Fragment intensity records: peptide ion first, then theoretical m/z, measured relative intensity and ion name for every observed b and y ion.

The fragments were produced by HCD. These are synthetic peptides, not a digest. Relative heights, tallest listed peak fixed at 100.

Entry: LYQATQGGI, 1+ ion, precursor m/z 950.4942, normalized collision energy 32
132.102 : 6 "y1"
189.123 : 13 "y2"
246.145 : 5 "y3"
277.155 : 44 "b2"
374.203 : 22 "y4"
405.213 : 100 "b3"
475.251 : 13 "y5"
476.250 : 36 "b4"
546.288 : 5 "y6"
577.298 : 15 "b5"
674.347 : 4 "y7"
705.357 : 5 "b6"
819.400 : 3 "b8"

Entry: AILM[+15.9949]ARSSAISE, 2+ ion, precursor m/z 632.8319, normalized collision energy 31
148.060 : 44 "y1"
185.128 : 23 "b2"
235.092 : 100 "y2"
298.213 : 5 "b3"
348.177 : 4 "y3"
423.729 : 7 "b8²⁺"
445.248 : 9 "b4"
459.247 : 12 "b9²⁺"
540.771 : 3 "y10²⁺"
559.305 : 5 "b11²⁺"
672.386 : 4 "b6"
749.379 : 5 "y7"
820.416 : 14 "y8"
846.450 : 20 "b8"
917.487 : 63 "b9"
1030.571 : 59 "b10"
1080.535 : 18 "y10"
1117.603 : 7 "b11"

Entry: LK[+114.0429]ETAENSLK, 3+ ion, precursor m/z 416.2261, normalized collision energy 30
147.113 : 45 "y1"
178.618 : 1 "b2²⁺"
231.140 : 2 "y4²⁺"
260.197 : 23 "y2"
293.663 : 4 "b4²⁺"
329.182 : 2 "b5²⁺"
331.179 : 3 "y6²⁺"
347.229 : 35 "y3"
356.229 : 15 "b2"
461.272 : 82 "y4"
485.272 : 20 "b3"
567.293 : 9 "y9²⁺"
586.320 : 29 "b4"
590.314 : 100 "y5"
657.357 : 22 "b5"
661.352 : 65 "y6"
762.399 : 19 "y7"
786.399 : 4 "b6"
891.442 : 14 "y8"

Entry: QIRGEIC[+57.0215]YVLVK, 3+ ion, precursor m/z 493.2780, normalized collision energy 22
147.113 : 19 "y1"
229.670 : 1 "y4²⁺"
242.150 : 1 "b2"
246.181 : 11 "y2"
292.661 : 6 "b5²⁺"
311.202 : 8 "y5²⁺"
349.203 : 20 "b6²⁺"
359.265 : 21 "y3"
391.217 : 40 "y6²⁺"
429.219 : 19 "b7²⁺"
447.760 : 16 "y7²⁺"
458.334 : 33 "y4"
510.750 : 8 "b8²⁺"
560.284 : 11 "b9²⁺"
584.315 : 29 "b5"
616.826 : 6 "b10²⁺"
618.842 : 18 "y10²⁺"
621.397 : 100 "y5"
666.361 : 3 "b11²⁺"
675.384 : 11 "y11²⁺"
697.399 : 21 "b6"
781.428 : 70 "y6"
857.430 : 5 "b7"
894.512 : 3 "y7"
1020.493 : 2 "b8"

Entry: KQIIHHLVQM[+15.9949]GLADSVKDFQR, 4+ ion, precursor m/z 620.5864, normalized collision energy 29
175.119 : 18 "y1"
303.178 : 3 "y2"
347.188 : 6 "y5²⁺"
379.227 : 12 "b6²⁺"
435.769 : 15 "b7²⁺"
440.238 : 15 "y7²⁺"
450.246 : 9 "y3"
485.303 : 9 "b8²⁺"
549.333 : 6 "b9²⁺"
565.273 : 18 "y4"
618.323 : 9 "y11²⁺"
620.653 : 100 "y16³⁺"
651.361 : 6 "b11²⁺"
666.339 : 9 "y17³⁺"
691.840 : 9 "y12²⁺"
693.368 : 18 "y5"
741.728 : 12 "y19³⁺"
755.870 : 9 "y13²⁺"
784.414 : 15 "y20³⁺"
792.436 : 9 "y6"
800.935 : 9 "b14²⁺"
805.404 : 15 "y14²⁺"
844.451 : 6 "b15²⁺"
861.946 : 9 "y15²⁺"
930.475 : 6 "y16²⁺"
994.495 : 9 "y8"
1065.532 : 3 "y9"

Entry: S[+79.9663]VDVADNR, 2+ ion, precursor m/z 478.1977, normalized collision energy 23
175.119 : 5 "y1"
267.074 : 11 "b2"
289.162 : 20 "y2"
345.164 : 5 "y6²⁺"
382.101 : 9 "b3"
404.189 : 25 "y3"
475.226 : 100 "y4"
481.169 : 4 "b4"
574.294 : 41 "y5"
689.321 : 78 "y6"

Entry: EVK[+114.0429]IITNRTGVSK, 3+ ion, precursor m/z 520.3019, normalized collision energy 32
147.113 : 20 "y1"
229.118 : 5 "b2"
234.145 : 25 "y2"
381.217 : 4 "y7²⁺"
390.235 : 4 "y4"
431.741 : 47 "y8²⁺"
471.256 : 12 "b3"
488.283 : 100 "y9²⁺"
491.282 : 7 "y5"
544.825 : 94 "y10²⁺"
647.383 : 5 "y6"
665.894 : 61 "y11²⁺"
715.428 : 3 "y12²⁺"
761.426 : 10 "y7"
862.474 : 42 "y8"
975.558 : 30 "y9"
1088.642 : 6 "y10"

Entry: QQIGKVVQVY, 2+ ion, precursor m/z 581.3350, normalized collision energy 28
182.081 : 100 "y1"
257.124 : 30 "b2"
281.150 : 56 "y2"
368.224 : 3 "y6²⁺"
370.208 : 9 "b3"
377.235 : 4 "b7²⁺"
409.208 : 16 "y3"
427.230 : 2 "b4"
441.264 : 14 "b8²⁺"
453.276 : 3 "y8²⁺"
490.798 : 13 "b9²⁺"
508.277 : 4 "y4"
555.325 : 3 "b5"
654.393 : 3 "b6"
735.440 : 21 "y6"
753.462 : 16 "b7"
792.461 : 42 "y7"
881.520 : 19 "b8"
905.545 : 49 "y8"

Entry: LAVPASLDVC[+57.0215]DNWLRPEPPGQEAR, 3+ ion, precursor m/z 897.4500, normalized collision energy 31
175.119 : 6 "y1"
185.128 : 58 "b2"
246.156 : 15 "y2"
284.197 : 6 "b3"
377.696 : 1 "y7²⁺"
560.279 : 2 "y5"
568.794 : 6 "y10²⁺"
625.336 : 2 "y11²⁺"
657.331 : 2 "y6"
718.376 : 2 "y12²⁺"
754.384 : 41 "y7"
775.397 : 45 "y13²⁺"
832.911 : 9 "y14²⁺"
912.926 : 35 "y15²⁺"
962.460 : 51 "y16²⁺"
980.480 : 18 "y9"
1019.974 : 52 "y17²⁺"
1076.516 : 25 "y18²⁺"
1120.032 : 62 "y19²⁺"
1155.550 : 38 "y20²⁺"
1158.576 : 1 "b21²⁺"
1204.077 : 100 "y21²⁺"
1253.611 : 4 "y22²⁺"